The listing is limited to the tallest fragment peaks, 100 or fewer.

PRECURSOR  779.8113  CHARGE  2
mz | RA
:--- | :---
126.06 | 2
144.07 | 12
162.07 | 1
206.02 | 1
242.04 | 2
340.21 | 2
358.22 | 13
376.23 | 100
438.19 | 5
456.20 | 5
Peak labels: -
Rank 1: YFNIADNEAEEED
Confidence in the match: very low, 25%
Close rivals: n/a

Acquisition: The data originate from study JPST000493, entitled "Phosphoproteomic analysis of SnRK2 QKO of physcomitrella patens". Sample details: organism: Physcomitrella patens. Digest: trypsin. These spectra were measured on TripleTOF 5600.